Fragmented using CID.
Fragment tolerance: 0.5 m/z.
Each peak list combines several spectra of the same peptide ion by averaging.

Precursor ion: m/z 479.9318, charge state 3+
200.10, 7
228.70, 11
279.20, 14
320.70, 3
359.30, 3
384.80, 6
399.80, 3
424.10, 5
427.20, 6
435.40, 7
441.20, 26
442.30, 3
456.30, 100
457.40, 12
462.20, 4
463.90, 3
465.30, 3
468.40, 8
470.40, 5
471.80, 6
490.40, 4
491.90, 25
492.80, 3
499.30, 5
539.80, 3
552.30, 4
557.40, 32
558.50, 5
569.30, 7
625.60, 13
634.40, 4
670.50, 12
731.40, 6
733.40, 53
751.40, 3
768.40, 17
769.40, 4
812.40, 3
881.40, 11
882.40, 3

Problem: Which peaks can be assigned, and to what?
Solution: 200.10 a3 | 228.70 y4 2+ | 279.20 y5 2+ | 320.70 b7 2+ | 359.30 y3 | 384.80 b8 2+ | 399.80 y7 2+ | 435.40 y8 2+ | 441.20 b5 | 442.30 b5 13C | 456.30 y4 | 457.40 y4 13C | 491.90 b10 2+ | 499.30 y9 2+ | 552.30 b6-NH3 | 557.40 y5 | 558.50 y5 13C | 569.30 b6 | 625.60 y12-H2O 2+ | 634.40 y12 2+ | 751.40 b8-NH3 | 768.40 b8 | 769.40 b8 13C | 881.40 b9 | 882.40 b9 13C

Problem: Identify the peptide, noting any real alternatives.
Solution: VAGNVQAQITPSPR
Conf.: 99%
Next best: -

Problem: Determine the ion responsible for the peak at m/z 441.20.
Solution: m/z 441.20 is labelled b5, which refers to the first 5 residues (VAGNV), charge 1+.